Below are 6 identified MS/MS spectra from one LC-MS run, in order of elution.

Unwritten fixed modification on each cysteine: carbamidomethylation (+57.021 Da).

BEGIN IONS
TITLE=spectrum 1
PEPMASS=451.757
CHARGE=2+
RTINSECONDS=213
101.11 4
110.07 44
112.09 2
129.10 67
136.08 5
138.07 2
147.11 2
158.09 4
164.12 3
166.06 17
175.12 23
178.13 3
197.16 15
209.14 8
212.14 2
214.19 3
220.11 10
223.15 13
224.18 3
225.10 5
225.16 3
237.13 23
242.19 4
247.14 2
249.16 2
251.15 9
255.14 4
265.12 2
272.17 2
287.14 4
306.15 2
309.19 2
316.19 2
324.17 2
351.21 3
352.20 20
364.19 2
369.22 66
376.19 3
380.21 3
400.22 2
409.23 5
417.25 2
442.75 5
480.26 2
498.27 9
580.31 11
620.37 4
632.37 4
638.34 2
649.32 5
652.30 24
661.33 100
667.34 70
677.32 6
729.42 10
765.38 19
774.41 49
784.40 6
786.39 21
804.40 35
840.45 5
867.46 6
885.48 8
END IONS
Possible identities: {"KIYEPPR": "99%"}
Modifications: none
Intensity explained: 39%
Assignments: 661.33 (y5); 369.22 (y3); 774.41 (y6); 175.12 (y1); 352.20 (y3-NH3); 498.27 (y4); 442.75 (prec-H2O++); 136.08 (imm(Y)); 255.14 (y2-NH3); 242.19 (b2); 101.11 (a1); 158.09 (y1-NH3); 224.18 (b2-H2O); 214.19 (a2); 351.21 (y3-H2O); 225.16 (b2-NH3); 272.17 (y2); 480.26 (y4-H2O); 112.09 (imm(R-NH3))

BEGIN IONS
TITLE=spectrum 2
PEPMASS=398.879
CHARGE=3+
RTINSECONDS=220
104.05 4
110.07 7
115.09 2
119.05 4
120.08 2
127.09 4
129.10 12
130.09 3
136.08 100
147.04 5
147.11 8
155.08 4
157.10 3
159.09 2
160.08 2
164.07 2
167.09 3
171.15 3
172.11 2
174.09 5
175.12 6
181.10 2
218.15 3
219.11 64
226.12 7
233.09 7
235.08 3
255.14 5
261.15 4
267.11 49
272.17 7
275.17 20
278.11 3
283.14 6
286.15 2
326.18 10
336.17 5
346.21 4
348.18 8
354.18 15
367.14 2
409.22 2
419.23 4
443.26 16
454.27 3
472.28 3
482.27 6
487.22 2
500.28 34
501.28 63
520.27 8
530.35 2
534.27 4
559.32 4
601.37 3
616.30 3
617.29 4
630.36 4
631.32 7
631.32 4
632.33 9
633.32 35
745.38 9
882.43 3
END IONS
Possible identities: {"VVNHDASSIPR": "90%"}
Modifications: none
Intensity explained: 9%
Assignments: 745.38 (y7); 272.17 (y2); 110.07 (imm(H)); 283.14 (b5++); 175.12 (y1); 255.14 (y2-NH3); 630.36 (y6); 559.32 (y5); 454.27 (y4-H2O); 472.28 (y4); 882.43 (y8); 171.15 (a2)

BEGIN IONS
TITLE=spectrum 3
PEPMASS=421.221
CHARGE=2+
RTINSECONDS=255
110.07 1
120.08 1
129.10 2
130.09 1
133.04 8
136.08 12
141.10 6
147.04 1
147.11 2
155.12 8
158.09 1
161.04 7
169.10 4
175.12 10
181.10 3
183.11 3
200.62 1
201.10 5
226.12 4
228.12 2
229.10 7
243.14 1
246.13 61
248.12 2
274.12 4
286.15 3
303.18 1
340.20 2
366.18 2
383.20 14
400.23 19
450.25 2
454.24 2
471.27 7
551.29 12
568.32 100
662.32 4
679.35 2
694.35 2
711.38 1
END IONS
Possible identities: {"CLPAPQR": "99%"}
Modifications: only the fixed ones
Intensity explained: 78%
Assignments: 568.32 (y5); 246.13 (a2); 400.23 (y3); 383.20 (y3-NH3); 551.29 (y5-NH3); 175.12 (y1); 133.04 (a1); 471.27 (y4); 141.10 (int(PA-CO)); 226.12 (int(PQ)); 169.10 (int(PA)); 274.12 (b2); 286.15 (y2-NH3); 454.24 (y4-NH3); 303.18 (y2); 158.09 (y1-NH3)

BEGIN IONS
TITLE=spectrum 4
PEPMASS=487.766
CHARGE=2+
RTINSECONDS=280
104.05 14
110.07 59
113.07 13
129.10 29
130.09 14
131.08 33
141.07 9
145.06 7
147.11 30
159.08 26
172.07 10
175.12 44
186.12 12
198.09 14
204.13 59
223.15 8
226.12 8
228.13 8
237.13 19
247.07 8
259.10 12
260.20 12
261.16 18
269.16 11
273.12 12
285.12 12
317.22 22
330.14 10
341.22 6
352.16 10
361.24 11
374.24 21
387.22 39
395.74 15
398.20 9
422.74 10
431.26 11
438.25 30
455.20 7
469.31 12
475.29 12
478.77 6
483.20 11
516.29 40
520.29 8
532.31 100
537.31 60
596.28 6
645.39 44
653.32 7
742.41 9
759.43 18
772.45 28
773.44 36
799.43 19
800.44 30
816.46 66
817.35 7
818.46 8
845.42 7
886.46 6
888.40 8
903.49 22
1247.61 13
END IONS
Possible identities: {"ASGNLGNTLK": "99%"}
Modifications: none
Intensity explained: 39%
Assignments: 532.31 (y5); 816.46 (y8); 645.39 (y6); 131.08 (a2); 147.11 (y1); 129.10 (y1-H2O); 159.08 (b2); 903.49 (y9); 799.43 (y8-NH3); 759.43 (y7); 198.09 (b3-H2O); 130.09 (y1-NH3); 259.10 (int(SGN)); 260.20 (y2); 475.29 (y4); 273.12 (int(GNT)); 361.24 (y3); 330.14 (b4); 141.07 (b2-H2O); 742.41 (y7-NH3); 886.46 (y9-NH3)

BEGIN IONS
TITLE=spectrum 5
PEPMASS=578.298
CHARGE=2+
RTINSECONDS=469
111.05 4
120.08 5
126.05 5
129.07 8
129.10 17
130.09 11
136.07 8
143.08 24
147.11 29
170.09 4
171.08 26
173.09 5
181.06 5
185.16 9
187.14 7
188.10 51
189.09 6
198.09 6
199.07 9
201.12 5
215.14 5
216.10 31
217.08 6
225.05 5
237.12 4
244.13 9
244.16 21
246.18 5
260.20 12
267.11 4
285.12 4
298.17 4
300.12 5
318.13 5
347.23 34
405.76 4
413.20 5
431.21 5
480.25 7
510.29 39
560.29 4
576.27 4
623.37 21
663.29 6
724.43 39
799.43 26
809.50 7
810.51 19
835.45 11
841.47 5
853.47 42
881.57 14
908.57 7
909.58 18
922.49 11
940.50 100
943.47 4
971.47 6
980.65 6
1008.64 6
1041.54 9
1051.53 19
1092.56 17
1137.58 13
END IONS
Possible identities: {"NTSETLYSLK": "99%"}
Modifications: none
Intensity explained: 63%
Assignments: 940.50 (y8); 188.10 (a2); 853.47 (y7); 510.29 (y4); 724.43 (y6); 347.23 (y3); 216.10 (b2); 147.11 (y1); 171.08 (int(TS-H2O)); 623.37 (y5); 129.10 (y1-H2O); 260.20 (y2); 835.45 (y7-H2O); 130.09 (y1-NH3); 922.49 (y8-H2O); 199.07 (b2-NH3); 1041.54 (y9); 136.07 (imm(Y)); 187.14 (int(TL-CO)); 217.08 (int(SE)); 189.09 (int(TS)); 198.09 (b2-H2O); 318.13 (int(TSE)); 215.14 (int(TL)); 201.12 (int(SL)); 431.21 (int(SETL)); 300.12 (int(TSE-H2O)); 285.12 (b3-H2O)

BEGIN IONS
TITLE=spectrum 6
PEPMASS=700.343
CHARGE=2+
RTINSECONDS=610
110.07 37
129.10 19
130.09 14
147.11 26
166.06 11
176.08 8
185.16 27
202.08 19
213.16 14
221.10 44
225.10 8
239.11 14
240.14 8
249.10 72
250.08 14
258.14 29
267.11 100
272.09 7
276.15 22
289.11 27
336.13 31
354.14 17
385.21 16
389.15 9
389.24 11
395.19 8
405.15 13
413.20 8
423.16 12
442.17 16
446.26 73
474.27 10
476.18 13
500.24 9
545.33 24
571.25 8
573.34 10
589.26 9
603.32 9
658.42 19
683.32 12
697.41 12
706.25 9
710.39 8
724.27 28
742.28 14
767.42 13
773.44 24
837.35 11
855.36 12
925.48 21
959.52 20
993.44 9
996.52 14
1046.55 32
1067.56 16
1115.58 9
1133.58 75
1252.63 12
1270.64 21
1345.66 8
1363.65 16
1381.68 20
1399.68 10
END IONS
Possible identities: {"EHSSWDLVGLEK": "99%"}
Modifications: none
Intensity explained: 70%
Assignments: 267.11 (b2); 1133.58 (y10); 446.26 (y4); 249.10 (b2-H2O); 110.07 (imm(H)); 1046.55 (y9); 336.13 (b3-H2O); 258.14 (y2-H2O); 724.27 (b6-H2O); 185.16 (int(LV-CO)); 147.11 (y1); 773.44 (y7); 545.33 (y5); 276.15 (y2); 1270.64 (y11); 959.52 (y8); 658.42 (y6); 129.10 (y1-H2O); 354.14 (b3); 385.21 (int(DLVG)); 130.09 (y1-NH3); 742.28 (b6); 213.16 (int(LV)); 239.11 (a2); 476.18 (int(SSWD)); 1252.63 (y11-H2O); 855.36 (b7); 423.16 (b4-H2O); 389.24 (y3); 837.35 (b7-H2O); 1399.68 (prec); 993.44 (b9-H2O); 389.15 (int(SWD)); 1115.58 (y10-H2O); 225.10 (int(HS))

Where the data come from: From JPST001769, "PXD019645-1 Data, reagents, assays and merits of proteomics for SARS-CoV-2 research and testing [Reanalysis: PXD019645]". The digestion used trypsin. MS/MS acquired on Orbitrap Fusion Lumos.